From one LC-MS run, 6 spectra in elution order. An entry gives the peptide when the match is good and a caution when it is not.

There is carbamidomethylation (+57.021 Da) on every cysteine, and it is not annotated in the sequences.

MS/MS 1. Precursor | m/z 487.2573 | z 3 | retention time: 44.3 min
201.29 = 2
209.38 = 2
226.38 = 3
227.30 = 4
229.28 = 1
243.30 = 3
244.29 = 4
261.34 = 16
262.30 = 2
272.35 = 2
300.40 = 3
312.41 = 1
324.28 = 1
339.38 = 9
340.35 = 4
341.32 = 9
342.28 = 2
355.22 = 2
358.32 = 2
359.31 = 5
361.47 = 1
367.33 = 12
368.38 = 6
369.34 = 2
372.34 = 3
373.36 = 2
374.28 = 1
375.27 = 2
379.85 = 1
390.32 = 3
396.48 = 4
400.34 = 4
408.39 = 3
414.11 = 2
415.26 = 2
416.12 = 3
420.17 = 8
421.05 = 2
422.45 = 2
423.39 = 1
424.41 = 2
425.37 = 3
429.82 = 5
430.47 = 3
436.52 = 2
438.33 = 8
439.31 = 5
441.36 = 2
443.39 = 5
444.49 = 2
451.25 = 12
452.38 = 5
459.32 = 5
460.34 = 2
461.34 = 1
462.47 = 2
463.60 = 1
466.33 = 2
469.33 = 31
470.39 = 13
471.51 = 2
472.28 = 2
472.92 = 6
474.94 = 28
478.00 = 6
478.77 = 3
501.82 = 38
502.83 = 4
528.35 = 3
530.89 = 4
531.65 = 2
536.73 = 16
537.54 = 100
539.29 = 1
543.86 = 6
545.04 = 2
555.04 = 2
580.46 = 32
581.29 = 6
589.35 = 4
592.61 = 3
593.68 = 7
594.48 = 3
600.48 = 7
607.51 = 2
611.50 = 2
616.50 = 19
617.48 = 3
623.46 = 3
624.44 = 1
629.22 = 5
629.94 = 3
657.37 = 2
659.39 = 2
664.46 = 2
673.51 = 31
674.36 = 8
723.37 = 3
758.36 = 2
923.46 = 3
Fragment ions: y4 at 537.54, y5 +W at 723.37, y7 +AE at 923.46, y8^2+ +H at 530.89, y9^2+ +V at 580.46, y10^2+ +W at 673.51
Assignment: IWVHAEWINYK picked at isotope +1 [0.95]
Modified residues: none
Theoretical neutral mass: 1457.7456 Da
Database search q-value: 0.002
Protein's organism: Chlamydomonas reinhardtii
Residues the ladder does not order: A5-E6, I8-K11

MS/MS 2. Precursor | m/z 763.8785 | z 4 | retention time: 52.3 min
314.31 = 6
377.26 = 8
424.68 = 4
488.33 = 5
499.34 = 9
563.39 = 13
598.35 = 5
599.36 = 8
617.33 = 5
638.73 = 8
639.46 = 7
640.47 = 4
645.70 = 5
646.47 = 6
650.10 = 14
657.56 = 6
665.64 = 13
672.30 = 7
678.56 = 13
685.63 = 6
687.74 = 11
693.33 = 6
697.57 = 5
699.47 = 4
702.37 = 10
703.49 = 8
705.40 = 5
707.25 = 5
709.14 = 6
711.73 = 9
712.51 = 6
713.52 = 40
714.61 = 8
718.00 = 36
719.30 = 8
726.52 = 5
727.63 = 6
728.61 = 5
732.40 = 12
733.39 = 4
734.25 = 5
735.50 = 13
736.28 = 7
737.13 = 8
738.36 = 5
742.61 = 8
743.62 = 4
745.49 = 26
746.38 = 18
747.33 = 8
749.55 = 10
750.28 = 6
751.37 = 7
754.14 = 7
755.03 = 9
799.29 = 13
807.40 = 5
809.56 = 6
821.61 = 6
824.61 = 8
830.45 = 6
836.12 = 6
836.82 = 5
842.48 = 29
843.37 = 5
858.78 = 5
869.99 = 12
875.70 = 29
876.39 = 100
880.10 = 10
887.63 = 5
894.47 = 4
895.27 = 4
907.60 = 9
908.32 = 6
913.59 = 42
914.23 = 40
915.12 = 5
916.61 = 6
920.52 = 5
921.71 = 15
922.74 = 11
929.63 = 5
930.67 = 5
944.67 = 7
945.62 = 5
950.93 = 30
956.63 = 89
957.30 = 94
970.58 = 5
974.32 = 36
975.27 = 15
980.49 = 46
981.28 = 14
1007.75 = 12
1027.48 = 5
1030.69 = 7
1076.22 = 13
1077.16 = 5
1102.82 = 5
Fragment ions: y5 at 719.30, y15^2+ at 921.71, y16^2+ +A at 957.30, y17^2+ +T at 1007.75, y18^2+ +H at 1076.22, y18^3+ at 718.00, y20^3+ +MI at 799.29, y23^3+ +ITE at 913.59, y25^3+ +AE at 980.49, b20^3+ at 735.50, y5-NH3 at 702.37
Assignment: LAEITEMIHTASLVHDDVLDECDIRR picked at isotope +1 [0.99]
Modified residues: only the fixed ones
Theoretical neutral mass: 3050.4801 Da
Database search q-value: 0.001
Protein's organism: Chlamydomonas reinhardtii
Residues the ladder does not order: A2-E3, I4-E6, M7-I8, S12-D20, C22-R26

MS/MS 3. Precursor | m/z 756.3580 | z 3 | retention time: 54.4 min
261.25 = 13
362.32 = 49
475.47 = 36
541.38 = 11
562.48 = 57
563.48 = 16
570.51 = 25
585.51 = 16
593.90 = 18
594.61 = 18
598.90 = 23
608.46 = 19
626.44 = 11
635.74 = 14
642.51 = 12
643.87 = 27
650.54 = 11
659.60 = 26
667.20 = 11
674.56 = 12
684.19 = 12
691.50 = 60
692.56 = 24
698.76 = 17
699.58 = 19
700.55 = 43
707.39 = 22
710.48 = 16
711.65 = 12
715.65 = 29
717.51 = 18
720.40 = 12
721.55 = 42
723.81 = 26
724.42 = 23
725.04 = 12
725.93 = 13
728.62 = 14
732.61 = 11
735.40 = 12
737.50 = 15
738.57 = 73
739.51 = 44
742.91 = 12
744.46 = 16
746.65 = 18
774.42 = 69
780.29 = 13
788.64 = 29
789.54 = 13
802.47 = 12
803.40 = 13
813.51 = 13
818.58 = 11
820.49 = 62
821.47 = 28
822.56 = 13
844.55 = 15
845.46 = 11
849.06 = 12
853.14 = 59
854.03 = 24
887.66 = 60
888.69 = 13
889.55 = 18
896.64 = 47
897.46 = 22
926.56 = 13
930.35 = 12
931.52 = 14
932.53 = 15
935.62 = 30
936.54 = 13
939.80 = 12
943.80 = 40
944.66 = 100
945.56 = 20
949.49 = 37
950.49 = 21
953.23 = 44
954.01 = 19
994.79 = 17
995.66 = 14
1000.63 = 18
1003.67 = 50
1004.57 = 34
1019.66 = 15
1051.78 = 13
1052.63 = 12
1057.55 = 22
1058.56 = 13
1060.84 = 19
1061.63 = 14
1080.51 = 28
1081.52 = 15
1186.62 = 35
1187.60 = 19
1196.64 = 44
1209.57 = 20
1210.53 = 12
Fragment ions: y2 +NK at 261.25, y3 +T at 362.32, y4 +I at 475.47, y5 +S at 562.48, y6 +E at 691.50, y7 +E at 820.49, y8 +E at 949.49, y9 +M at 1080.51, y10 +E at 1209.57, y14^2+ at 849.06, b5 at 570.51, b6 +E at 699.58, b7 +N at 813.51, b8 +M at 944.66, b9 +L at 1057.55, b10 +E at 1186.62, b10^2+ at 593.90, b11^2+ +M at 659.60, b13^2+ +EE at 788.64, b14^2+ +E at 853.14, b15^2+ +S at 896.64, b16^2+ +I at 953.23, b17^2+ +T at 1003.67, b18^2+ +N at 1060.84, b8-H2O at 926.56, b15-H2O^2+ at 887.66, y5 iso1 at 563.48, y6 iso1 at 692.56, y7 iso1 at 821.47, b8 iso1 at 945.56, y8 iso1 at 950.49, b9 iso1 at 1058.56, y9 iso1 at 1081.52, b10 iso1 at 1187.60, y10 iso1 at 1210.53
Assignment: DKVNLENMLEMEEESITNK picked at isotope +1 [0.99]
Modified residues: none
Theoretical neutral mass: 2265.0505 Da
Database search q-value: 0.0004
Protein's organism: Chlamydomonas reinhardtii
Residues the ladder does not order: D1-L5

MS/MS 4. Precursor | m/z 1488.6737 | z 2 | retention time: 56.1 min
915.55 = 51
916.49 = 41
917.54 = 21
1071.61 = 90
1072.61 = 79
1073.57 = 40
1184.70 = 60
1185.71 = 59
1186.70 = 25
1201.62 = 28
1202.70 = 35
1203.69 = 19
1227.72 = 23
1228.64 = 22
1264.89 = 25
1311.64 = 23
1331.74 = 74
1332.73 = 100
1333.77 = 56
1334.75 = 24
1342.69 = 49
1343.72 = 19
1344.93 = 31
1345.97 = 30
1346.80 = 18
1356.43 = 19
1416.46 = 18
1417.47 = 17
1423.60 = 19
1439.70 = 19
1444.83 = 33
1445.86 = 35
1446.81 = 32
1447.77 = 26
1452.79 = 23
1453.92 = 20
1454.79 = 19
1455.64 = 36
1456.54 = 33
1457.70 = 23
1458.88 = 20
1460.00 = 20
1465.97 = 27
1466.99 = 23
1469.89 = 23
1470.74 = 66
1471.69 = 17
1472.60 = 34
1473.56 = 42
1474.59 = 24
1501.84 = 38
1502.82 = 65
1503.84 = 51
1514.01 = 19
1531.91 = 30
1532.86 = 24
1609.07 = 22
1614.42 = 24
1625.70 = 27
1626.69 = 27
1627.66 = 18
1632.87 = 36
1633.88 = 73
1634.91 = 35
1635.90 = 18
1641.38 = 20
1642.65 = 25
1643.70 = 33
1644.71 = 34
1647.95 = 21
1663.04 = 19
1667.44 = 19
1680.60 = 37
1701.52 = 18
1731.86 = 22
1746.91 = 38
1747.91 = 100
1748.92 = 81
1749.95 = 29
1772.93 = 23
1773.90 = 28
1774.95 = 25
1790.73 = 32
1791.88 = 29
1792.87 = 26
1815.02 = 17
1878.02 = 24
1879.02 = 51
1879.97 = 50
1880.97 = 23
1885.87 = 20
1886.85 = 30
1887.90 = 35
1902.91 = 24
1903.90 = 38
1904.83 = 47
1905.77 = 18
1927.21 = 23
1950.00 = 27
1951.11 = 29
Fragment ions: y9 at 915.55, y11 +GV at 1071.61, y12 +L at 1184.70, y13 +F at 1331.74, y14 +L at 1444.83, y15 +G at 1501.84, y16 +M at 1632.87, y17 +N(deam) at 1747.91, y18 +M at 1879.02, y19 +A at 1950.00, b11 at 1342.69, b12 +M at 1473.56, b14 +GL at 1643.70, b15 +F at 1790.73, b16 +L at 1903.90, b12-H2O at 1455.64, b14-H2O at 1625.70, b16-H2O at 1885.87, b11 iso1 at 1343.72, y14 iso1 at 1445.86, b12-H2O iso1 at 1456.54, b12 iso1 at 1474.59, b14 iso1 at 1644.71, y17 iso1 at 1748.92, b15 iso1 at 1791.88, y18 iso1 at 1879.97, b16 iso1 at 1904.83, y19 iso1 at 1951.11
Assignment: VYEQSECEAMN(deam)MGLFLGVSEASAEPPK picked at isotope +2 [0.80]; else VYEQ(deam)SECEAMNMGLFLGVSEASAEPPK picked at isotope +2 [0.10]
Protein's organism: Chlamydomonas reinhardtii

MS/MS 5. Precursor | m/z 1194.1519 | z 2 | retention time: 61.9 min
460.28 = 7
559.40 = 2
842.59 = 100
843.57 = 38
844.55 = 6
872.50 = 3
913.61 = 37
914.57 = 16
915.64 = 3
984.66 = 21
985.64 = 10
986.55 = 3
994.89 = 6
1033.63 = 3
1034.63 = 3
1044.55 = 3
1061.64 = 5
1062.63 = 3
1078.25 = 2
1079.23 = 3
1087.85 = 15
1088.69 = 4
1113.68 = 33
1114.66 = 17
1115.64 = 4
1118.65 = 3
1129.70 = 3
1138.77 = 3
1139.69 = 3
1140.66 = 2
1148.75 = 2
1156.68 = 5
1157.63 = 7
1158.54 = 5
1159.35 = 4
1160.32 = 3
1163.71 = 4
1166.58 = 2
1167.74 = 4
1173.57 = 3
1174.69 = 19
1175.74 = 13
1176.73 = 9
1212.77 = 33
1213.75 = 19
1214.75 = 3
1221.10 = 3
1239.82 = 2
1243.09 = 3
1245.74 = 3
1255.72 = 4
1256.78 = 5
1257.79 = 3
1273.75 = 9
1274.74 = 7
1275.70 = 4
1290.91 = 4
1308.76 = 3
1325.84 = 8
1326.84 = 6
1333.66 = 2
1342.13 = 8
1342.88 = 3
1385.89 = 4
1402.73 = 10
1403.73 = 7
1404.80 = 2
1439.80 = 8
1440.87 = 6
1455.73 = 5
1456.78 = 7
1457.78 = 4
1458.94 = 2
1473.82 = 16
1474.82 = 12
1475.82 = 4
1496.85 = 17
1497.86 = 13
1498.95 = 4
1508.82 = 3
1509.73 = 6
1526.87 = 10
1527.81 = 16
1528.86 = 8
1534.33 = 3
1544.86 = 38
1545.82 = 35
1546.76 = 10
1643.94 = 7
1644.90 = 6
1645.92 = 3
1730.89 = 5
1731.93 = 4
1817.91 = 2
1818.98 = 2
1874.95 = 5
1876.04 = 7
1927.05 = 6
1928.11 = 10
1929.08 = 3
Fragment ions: y4 at 460.28, y5 +V at 559.40, y7 +PW at 842.59, y8 +A at 913.61, y9 +A at 984.66, y10 +E at 1113.68, y11 +V at 1212.77, y12 +I at 1325.84, y13 +N at 1439.80, y14 +G at 1496.85, y15 +F at 1643.94, y16 +S at 1730.89, y17 +S at 1817.91, y18 +G at 1874.95, y20^2+ +WL at 1087.85, b10 at 1061.64, b11 +I at 1174.69, b12 +V at 1273.75, b13 +E at 1402.73, b14 +A at 1473.82, b15 +A at 1544.86, b18 +PWV at 1927.05, y12-NH3 at 1308.76, b8-H2O at 872.50, b10-NH3 at 1044.55, b11-H2O at 1156.68, b11-NH3 at 1157.63, b12-H2O at 1255.72, b12-NH3 at 1256.78, b14-H2O at 1455.73, b14-NH3 at 1456.78, b15-H2O at 1526.87, b15-NH3 at 1527.81, a10 at 1033.63, a12 at 1245.74, y7 iso1 at 843.57, y8 iso1 at 914.57, y9 iso1 at 985.64, b10 iso1 at 1062.63, y10 iso1 at 1114.66, b11-NH3 iso1 at 1158.54, b11 iso1 at 1175.74, y11 iso1 at 1213.75, b12-NH3 iso1 at 1257.79, b12 iso1 at 1274.74, y12 iso1 at 1326.84, b13 iso1 at 1403.73, y13 iso1 at 1440.87, b14-NH3 iso1 at 1457.78, b14 iso1 at 1474.82, y14 iso1 at 1497.86, b15-NH3 iso1 at 1528.86, b15 iso1 at 1545.82, y15 iso1 at 1644.90, y16 iso1 at 1731.93, y17 iso1 at 1818.98, y18 iso1 at 1876.04
Assignment: LVWLGSSFGNIVEAAPWVSVVR picked at isotope +1 [0.99]
Modified residues: none
Theoretical neutral mass: 2385.2845 Da
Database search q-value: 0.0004
Protein's organism: Chlamydomonas reinhardtii
Residues the ladder does not order: L1-V2, W3-L4, P16-W17, S19-R22

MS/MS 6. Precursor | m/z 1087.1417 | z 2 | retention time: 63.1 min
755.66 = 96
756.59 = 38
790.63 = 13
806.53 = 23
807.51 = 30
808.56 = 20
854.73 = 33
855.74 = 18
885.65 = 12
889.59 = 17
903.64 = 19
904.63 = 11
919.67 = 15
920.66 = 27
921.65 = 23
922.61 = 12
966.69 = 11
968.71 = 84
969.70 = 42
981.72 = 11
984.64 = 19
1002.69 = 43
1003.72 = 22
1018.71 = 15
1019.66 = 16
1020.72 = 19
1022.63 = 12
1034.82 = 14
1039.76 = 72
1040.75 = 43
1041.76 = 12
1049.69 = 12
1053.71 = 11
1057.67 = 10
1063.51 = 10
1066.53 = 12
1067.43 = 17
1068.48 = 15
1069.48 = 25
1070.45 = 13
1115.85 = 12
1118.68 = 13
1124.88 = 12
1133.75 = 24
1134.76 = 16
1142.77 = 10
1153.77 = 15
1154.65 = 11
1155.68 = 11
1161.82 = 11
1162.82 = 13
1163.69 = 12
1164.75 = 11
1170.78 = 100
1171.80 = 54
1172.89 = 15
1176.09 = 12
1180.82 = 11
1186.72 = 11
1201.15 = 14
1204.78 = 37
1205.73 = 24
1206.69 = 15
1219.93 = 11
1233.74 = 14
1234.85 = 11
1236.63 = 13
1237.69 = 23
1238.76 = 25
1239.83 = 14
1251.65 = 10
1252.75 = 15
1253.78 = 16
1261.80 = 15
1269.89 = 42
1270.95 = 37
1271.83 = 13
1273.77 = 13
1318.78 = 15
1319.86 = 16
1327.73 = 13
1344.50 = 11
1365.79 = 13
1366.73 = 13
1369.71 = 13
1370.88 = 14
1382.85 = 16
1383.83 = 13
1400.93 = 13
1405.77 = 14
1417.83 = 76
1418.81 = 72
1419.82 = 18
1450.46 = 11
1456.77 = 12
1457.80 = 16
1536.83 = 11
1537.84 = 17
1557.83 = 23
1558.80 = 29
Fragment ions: y7 at 755.66, y8 +V at 854.73, y9 +N at 968.71, y10 +A at 1039.76, y11 +M at 1170.78, y12 +V at 1269.89, y13 +L at 1382.85, b7 at 790.63, b8 +L at 903.64, b9 +V at 1002.69, b10 +M at 1133.75, b11 +A at 1204.78, b12 +N at 1318.78, b13 +V at 1417.83, y11-NH3 at 1153.77, b8-H2O at 885.65, b9-H2O at 984.64, b11-H2O at 1186.72, y7 iso1 at 756.59, y8 iso1 at 855.74, b8 iso1 at 904.63, y9 iso1 at 969.70, b9 iso1 at 1003.72, y10 iso1 at 1040.75, b10 iso1 at 1134.76, y11-NH3 iso1 at 1154.65, y11 iso1 at 1171.80, b11 iso1 at 1205.73, y12 iso1 at 1270.95, y13 iso1 at 1383.83, b13 iso1 at 1418.81
Assignment: VLITTDFLVMANVPITALLK picked at isotope +1 [0.90]
Modified residues: none
Theoretical neutral mass: 2171.2639 Da
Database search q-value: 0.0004
Protein's organism: Chlamydomonas reinhardtii
Residues the ladder does not order: V1-F7, P14-K20

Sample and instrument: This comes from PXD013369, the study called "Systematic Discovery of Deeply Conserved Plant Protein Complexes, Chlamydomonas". Sample origin: Chlamydomonas reinhardtii. Native lysis (liquid N2 grinding, freeze-thaw, NP40 buffer, sonication) or CelLytic PN nuclear extraction; SEC (BioSep-SEC-s4000) or mixed-bed ion exchange (PolyWAX-PolyWAX-PolyCAT); trypsin digestion (SP3 or in solution); C18 desalting; 75 min topspeed CID LC-MS/MS on Orbitrap Fusion or Fusion Lumos. Sample details: run type: fraction series; material: whole cells; fraction: 50. Peptides were produced with trypsin as the protease. Fragmentation | CID. Fragments were measured at unit resolution, so match them within 0.5 m/z.